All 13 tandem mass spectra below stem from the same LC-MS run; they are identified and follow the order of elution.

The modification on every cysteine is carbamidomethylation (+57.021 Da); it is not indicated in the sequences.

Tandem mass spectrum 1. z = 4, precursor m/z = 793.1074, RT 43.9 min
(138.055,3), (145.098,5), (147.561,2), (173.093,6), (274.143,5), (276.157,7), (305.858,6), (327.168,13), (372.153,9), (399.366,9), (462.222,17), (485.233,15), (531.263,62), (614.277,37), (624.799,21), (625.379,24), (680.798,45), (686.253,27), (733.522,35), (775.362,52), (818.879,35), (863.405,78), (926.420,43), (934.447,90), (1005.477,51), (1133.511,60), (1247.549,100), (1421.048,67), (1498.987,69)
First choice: TATAGTEVQQDTDTNSGSGTGGGAAAGDTKGEEK - 90%
Ion assignments:
  276.157 y2
  462.222 y4
  863.405 y8
  934.447 y9
  1005.477 y10
  775.362 y18 2+
  818.879 y19 2+
  926.420 y21 2+
  173.093 b2
  274.143 b3
  327.168 b4-H2O
  485.233 b6-H2O
  614.277 b7-H2O
  145.098 a2
  372.153 QQD internal

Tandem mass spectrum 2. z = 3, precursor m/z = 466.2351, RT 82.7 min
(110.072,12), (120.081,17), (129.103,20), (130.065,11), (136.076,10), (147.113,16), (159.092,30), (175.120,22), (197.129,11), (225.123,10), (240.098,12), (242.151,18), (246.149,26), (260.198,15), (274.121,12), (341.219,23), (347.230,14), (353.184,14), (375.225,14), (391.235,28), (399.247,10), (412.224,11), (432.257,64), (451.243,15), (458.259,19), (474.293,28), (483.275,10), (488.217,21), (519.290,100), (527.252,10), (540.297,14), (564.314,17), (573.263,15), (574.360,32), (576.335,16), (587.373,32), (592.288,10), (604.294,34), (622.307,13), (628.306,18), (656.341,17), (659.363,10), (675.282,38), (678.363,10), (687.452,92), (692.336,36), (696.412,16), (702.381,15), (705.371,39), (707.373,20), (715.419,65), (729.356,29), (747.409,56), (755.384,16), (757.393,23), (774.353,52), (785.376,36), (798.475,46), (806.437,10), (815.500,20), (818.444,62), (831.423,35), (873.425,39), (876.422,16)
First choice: AKETFDWSSVAR - 90%
Ion assignments:
  175.120 y1
  432.257 y4
  519.290 y5
  705.371 y6
  412.224 b4-H2O
  120.081 imm. F
  159.092 imm. W
Probable co-eluting peptide: HHLGDDVVLFTTDGAHK [z=4] - y1 147.113, y6 628.306, b6 675.282, y7 729.356, b7 774.353, b8 873.425, y8 876.422

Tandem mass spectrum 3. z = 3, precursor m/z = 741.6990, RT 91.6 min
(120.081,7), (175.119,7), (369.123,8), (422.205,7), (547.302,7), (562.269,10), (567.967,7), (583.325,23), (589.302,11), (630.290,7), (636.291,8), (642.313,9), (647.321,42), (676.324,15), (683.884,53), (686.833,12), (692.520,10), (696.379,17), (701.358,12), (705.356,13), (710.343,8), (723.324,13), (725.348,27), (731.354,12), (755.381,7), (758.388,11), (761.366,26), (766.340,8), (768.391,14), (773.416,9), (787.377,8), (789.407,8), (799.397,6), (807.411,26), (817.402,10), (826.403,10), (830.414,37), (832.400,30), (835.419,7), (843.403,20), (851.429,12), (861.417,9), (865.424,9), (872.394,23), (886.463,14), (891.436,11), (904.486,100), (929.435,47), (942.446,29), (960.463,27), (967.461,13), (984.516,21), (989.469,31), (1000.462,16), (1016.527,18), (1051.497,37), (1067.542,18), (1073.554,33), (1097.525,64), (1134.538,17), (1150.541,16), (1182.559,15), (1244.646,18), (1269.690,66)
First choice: IEATM(ox)PTTFAALQANPQM(ox)QK - 90%
Ion assignments:
  422.205 y3
  647.321 y5
  761.366 y6
  832.400 y7
  960.463 y8
  1073.554 y9
  861.417 b8
  1150.541 b11
  583.325 y5-CH4SO
  630.290 y5-NH3
  843.403 b8-H2O
  120.081 imm. F

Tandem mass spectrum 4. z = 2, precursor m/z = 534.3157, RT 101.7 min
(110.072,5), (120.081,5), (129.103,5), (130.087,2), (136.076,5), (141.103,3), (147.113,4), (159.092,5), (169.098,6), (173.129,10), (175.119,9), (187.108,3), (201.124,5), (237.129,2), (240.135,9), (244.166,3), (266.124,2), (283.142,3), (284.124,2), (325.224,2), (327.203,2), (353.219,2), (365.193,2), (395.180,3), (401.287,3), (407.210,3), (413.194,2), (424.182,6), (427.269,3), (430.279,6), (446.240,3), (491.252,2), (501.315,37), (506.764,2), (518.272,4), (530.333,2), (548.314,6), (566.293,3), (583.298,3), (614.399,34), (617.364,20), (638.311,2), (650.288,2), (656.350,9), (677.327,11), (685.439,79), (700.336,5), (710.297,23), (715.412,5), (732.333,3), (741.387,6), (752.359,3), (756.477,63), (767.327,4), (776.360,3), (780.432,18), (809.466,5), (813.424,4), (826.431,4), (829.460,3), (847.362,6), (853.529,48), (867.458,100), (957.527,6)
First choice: VDPAAIAAIAR - 99%
Ion assignments:
  175.119 y1
  430.279 y4
  501.315 y5
  614.399 y6
  685.439 y7
  756.477 y8
  853.529 y9
  427.269 y9 2+
  187.108 a2
  141.103 PA-CO internal
  169.098 PA internal
  240.135 PAA internal
  284.124 DPA internal
  327.203 AAIA internal
  353.219 PAAI internal

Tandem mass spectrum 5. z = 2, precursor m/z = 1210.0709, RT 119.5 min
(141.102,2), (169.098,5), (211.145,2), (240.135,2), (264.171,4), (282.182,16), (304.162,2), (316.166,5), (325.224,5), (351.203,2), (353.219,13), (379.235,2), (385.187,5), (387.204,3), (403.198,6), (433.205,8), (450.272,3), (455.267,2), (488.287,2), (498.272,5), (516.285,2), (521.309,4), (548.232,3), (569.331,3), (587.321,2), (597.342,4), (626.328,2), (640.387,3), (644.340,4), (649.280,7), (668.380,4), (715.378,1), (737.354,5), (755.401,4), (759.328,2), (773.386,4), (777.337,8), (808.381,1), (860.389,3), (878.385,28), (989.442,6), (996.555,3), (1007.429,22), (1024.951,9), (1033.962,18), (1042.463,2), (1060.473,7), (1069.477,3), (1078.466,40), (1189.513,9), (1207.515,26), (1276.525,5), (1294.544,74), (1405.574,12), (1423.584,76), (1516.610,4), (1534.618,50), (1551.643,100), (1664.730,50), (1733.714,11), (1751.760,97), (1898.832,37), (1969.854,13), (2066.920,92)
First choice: APLAPAFSIQESEAETQTDEER - 99%
Ion assignments:
  304.162 y2
  433.205 y3
  548.232 y4
  649.280 y5
  777.337 y6
  878.385 y7
  1007.429 y8
  1078.466 y9
  1207.515 y10
  1294.544 y11
  1423.584 y12
  1551.643 y13
  1664.730 y14
  1751.760 y15
  1898.832 y16
  1969.854 y17
  2066.920 y18
  1033.962 y18 2+
  1069.477 y19 2+
  169.098 b2
  282.182 b3
  353.219 b4
  450.272 b5
  521.309 b6
  668.380 b7
  996.555 b10
  759.328 y6-H2O
  1276.525 y11-H2O
  1405.574 y12-H2O
  1534.618 y13-NH3
  1024.951 y18-H2O 2+
  264.171 b3-H2O
  141.102 a2
  325.224 a4
  640.387 a7
  211.145 PL internal
  240.135 APA internal
  316.166 PAF internal
  379.235 PLAP internal
  387.204 APAF internal
  403.198 PAFS internal
  516.285 PAFSI internal
  597.342 PLAPAF internal
  644.340 PAFSIQ internal

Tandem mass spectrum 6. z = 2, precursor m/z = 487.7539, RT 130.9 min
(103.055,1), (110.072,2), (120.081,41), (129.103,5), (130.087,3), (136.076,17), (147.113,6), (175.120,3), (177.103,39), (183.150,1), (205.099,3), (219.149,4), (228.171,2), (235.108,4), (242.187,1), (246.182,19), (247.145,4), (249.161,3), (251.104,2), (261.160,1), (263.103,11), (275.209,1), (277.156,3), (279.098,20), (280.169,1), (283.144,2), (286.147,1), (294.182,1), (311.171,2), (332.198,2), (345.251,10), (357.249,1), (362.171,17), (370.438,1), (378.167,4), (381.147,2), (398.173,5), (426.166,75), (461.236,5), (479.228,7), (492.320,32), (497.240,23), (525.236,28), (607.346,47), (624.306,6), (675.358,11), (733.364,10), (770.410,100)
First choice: GFYDFVVK - 99%
Ion assignments:
  147.113 y1
  246.182 y2
  345.251 y3
  492.320 y4
  607.346 y5
  770.410 y6
  205.099 b2
  129.103 y1-H2O
  130.087 y1-NH3
  228.171 y2-H2O
  177.103 a2
  219.149 FV-CO internal
  235.108 DF-CO internal
  247.145 FV internal
  251.104 YD-CO internal
  263.103 DF internal
  279.098 YD internal
  362.171 DFV internal
  426.166 FYD internal
  525.236 YDFV internal
  120.081 imm. F
  136.076 imm. Y

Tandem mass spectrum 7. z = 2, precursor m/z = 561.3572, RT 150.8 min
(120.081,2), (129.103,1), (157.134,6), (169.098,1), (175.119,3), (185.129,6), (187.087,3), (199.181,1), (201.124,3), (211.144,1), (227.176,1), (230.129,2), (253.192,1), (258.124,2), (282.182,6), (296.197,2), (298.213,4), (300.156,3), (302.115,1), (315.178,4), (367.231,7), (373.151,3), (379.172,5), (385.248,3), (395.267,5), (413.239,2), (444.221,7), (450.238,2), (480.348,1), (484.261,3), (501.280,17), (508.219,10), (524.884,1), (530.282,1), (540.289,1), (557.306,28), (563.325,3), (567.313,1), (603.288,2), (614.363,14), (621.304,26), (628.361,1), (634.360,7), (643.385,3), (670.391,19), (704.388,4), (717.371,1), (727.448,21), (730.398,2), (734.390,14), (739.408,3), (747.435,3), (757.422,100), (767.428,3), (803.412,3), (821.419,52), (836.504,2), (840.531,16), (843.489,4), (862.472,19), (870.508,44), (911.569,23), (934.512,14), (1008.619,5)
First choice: LPALLLPASAR - 99%
Ion assignments:
  175.119 y1
  501.280 y5
  614.363 y6
  727.448 y7
  840.531 y8
  911.569 y9
  1008.619 y10
  211.144 b2
  282.182 b3
  395.267 b4
  315.178 y3-H2O
Probable co-eluting peptide: ALISILEGM(ox)R [z=2] - b2 185.129, b3 298.213, b4 385.248, y4 508.219, y5 621.304, y6 734.390, y7 821.419

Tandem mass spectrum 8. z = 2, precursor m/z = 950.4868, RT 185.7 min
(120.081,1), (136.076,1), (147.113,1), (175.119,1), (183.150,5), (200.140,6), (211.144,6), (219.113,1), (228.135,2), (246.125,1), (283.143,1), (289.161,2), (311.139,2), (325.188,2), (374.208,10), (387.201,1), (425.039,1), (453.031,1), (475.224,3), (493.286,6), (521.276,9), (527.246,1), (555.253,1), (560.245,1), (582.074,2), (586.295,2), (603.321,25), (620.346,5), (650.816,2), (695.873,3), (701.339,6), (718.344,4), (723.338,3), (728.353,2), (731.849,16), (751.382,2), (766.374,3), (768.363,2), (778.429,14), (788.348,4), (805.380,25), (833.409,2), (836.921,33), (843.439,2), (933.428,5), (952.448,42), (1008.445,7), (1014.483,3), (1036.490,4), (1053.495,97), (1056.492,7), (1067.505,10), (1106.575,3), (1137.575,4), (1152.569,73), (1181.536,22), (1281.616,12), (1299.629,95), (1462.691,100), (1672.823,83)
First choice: NIPIYFVTFSDKGENR - 99%
Ion assignments:
  175.119 y1
  289.161 y2
  475.224 y4
  603.321 y5
  718.344 y6
  805.380 y7
  952.448 y8
  1053.495 y9
  527.246 y9 2+
  1152.569 y10
  1299.629 y11
  1462.691 y12
  731.849 y12 2+
  1672.823 y14
  836.921 y14 2+
  228.135 b2
  325.188 b3
  586.295 y5-NH3
  788.348 y7-NH3
  1281.616 y11-H2O
  723.338 y12-NH3 2+
  200.140 a2
  183.150 IP-CO internal
  211.144 IP internal
  283.143 YF-CO internal
  311.139 YF internal
  374.208 PIY internal
  521.276 PIYF internal
  620.346 PIYFV internal
  120.081 imm. F
  136.076 imm. Y

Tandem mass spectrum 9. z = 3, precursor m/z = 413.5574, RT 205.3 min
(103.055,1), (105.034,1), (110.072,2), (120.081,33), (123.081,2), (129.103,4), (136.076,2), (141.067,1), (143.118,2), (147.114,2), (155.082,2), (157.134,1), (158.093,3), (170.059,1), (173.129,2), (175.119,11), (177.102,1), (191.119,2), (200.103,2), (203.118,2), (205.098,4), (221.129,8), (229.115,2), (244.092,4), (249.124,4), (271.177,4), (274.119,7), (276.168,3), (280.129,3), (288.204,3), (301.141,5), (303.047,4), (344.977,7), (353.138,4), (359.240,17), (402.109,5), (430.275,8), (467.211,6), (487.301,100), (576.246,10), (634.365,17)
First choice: TFAGDLFGAALR - 99%
Ion assignments:
  175.119 y1
  288.204 y2
  359.240 y3
  430.275 y4
  487.301 y5
  634.365 y6
  249.124 b2
  158.093 y1-NH3
  271.177 y2-NH3
  221.129 a2
  177.102 FG-CO internal
  200.103 GAA internal
  205.098 FG internal
  244.092 AGD internal
  120.081 imm. F

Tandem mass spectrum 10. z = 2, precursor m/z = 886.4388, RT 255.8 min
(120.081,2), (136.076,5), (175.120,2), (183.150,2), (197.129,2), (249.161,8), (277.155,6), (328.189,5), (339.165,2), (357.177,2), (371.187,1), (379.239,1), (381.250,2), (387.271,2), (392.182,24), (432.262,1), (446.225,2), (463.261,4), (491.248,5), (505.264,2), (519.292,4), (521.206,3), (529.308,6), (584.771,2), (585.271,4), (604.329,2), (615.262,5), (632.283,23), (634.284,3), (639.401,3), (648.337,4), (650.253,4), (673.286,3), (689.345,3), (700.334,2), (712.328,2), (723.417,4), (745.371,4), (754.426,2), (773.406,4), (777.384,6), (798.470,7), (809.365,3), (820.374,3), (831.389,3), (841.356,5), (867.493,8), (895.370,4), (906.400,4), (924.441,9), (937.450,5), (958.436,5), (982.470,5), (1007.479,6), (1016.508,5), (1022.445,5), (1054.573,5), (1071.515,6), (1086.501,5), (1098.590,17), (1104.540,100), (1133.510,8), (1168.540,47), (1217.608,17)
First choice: YIDVLPM(ox)FEESWVK - 99%
Ion assignments:
  432.262 y3
  519.292 y4
  648.337 y5
  777.384 y6
  924.441 y7
  1168.540 y9
  584.771 y9 2+
  277.155 b2
  392.182 b3
  491.248 b4
  604.329 b5
  1007.479 y8-CH4SO
  1104.540 y9-CH4SO
  249.161 a2
  328.189 IDV internal
  521.206 PM(ox)FE internal
  650.253 PM(ox)FEE internal
  120.081 imm. F
  136.076 imm. Y

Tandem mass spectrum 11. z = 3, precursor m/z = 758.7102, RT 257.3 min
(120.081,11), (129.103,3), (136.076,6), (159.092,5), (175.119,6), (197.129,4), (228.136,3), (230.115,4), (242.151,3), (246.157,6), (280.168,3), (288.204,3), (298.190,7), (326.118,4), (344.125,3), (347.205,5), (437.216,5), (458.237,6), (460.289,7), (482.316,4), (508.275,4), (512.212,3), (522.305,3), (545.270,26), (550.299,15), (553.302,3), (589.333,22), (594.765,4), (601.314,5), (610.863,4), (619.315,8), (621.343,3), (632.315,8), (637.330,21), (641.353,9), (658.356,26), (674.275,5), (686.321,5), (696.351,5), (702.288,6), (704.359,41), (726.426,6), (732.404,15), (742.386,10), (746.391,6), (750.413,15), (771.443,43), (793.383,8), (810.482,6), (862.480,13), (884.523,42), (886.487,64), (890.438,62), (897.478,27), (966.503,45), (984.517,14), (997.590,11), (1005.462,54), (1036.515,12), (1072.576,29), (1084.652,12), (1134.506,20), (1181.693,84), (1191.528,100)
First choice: AVEHLSLFSVGEDWDEIATR - 99%
Ion assignments:
  175.119 y1
  347.205 y3
  460.289 y4
  589.333 y5
  704.359 y6
  890.438 y7
  1005.462 y8
  1134.506 y9
  1191.528 y10
  437.216 b4
  550.299 b5
  637.330 b6
  750.413 b7
  897.478 b8
  984.517 b9
  619.315 b6-H2O
  732.404 b7-H2O
  966.503 b9-H2O
  522.305 a5
  120.081 imm. F
  159.092 imm. W
Probable co-eluting peptide: DAFPSLLLLSPDAR [z=2] - y2 246.157, y4 458.237, y5 545.270, y6 658.356, y8 884.523, y11 1181.693

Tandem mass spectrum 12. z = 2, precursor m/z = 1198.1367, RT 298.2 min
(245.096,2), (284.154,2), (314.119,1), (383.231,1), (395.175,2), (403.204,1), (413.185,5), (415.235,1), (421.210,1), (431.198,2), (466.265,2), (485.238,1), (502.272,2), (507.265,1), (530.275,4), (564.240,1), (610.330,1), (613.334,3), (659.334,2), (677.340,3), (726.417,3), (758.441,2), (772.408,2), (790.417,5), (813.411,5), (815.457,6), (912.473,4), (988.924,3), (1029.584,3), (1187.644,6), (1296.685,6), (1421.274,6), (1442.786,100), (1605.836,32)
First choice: M(ox)PSVVFLYPSASATLGQVAEAIK - 90%
Ion assignments:
  758.441 y7
  815.457 y8
  1029.584 y10
  1187.644 y12
  1442.786 y15
  1605.836 y16
  245.096 b2
  431.198 b4
  530.275 b5
  677.340 b6
  790.417 b7
  314.119 b3-H2O
  413.185 b4-H2O
  466.265 b5-CH4SO
  613.334 b6-CH4SO
  659.334 b6-H2O
  726.417 b7-CH4SO
  772.408 b7-H2O
  403.204 a4
  502.272 a5
  383.231 PSVV internal

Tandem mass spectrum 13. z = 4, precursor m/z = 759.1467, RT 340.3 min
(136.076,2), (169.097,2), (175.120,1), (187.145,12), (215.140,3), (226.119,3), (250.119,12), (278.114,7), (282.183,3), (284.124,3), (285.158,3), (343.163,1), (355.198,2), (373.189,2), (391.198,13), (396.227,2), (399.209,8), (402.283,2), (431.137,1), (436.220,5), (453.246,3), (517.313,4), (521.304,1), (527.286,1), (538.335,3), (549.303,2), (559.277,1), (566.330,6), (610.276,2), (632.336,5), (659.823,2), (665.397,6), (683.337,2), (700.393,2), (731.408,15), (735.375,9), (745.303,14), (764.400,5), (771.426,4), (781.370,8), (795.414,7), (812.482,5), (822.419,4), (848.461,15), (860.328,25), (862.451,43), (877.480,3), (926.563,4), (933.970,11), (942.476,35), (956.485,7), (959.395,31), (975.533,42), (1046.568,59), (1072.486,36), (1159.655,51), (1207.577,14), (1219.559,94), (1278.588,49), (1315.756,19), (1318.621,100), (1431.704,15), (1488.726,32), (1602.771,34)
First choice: TIAAEAALHAIGEEDPEGVLALMVDDVKR - 90%
Ion assignments:
  175.120 y1
  402.283 y3
  517.313 y4
  632.336 y5
  731.408 y6
  862.451 y7
  975.533 y8
  1046.568 y9
  1159.655 y10
  1315.756 y12
  771.426 y14 2+
  215.140 b2
  187.145 a2
  284.124 PEG internal
  343.163 AAEA internal

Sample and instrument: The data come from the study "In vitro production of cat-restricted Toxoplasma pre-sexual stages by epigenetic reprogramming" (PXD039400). The study covers Homo sapiens and Toxoplasma gondii RH. Conditions of this sample: strain: RH AP2XII-1 mAID / AP2XI-2 mAID; material: infected human foreskin fibroblast cells; genotype: AP2XII-1 and AP2XI-2 conditional double knockdown (auxin-inducible degron); treatment: indole-3-acetic acid (AP2 depletion); time: 48 h; medium: DMEM with 10% fetal bovine serum. Protease for the digest: trypsin. Spectra from Q Exactive HF.